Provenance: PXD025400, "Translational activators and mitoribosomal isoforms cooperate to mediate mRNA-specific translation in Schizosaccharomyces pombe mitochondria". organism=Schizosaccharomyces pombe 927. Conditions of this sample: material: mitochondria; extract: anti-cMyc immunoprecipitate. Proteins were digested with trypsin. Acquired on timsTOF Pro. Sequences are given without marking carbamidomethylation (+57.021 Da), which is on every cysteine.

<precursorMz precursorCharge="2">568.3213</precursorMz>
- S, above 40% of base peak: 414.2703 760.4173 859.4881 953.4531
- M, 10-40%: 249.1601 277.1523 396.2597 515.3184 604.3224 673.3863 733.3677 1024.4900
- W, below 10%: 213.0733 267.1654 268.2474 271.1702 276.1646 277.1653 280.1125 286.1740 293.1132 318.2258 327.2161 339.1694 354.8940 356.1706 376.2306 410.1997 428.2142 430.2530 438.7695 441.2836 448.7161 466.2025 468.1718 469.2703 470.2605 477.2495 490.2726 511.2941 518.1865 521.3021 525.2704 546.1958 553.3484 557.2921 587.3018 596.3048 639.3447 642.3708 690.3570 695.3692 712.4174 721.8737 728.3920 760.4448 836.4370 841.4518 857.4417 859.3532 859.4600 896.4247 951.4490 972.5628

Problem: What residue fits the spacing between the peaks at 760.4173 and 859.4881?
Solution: Difference 99.0708, in line with valine (V) (residue mass 99.0684).

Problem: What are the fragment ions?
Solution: y8+ at 760.4173; y4+ at 414.2703; y9+ at 859.4881; y7+ at 673.3863; y5+ at 515.3184; a2+ at 249.1601; b2+ at 277.1523; y4-H2O+ at 396.2597; y10+ at 972.5628

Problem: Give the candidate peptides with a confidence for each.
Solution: YLVSGTTPLGK - 99%
Likely interfering peptide: LAGYENAMLR/2 at m/z 569.29, with y5+ at 604.3224; y6+ at 733.3677; y7+ at 896.4247; y8+ at 953.4531; y9+ at 1024.4900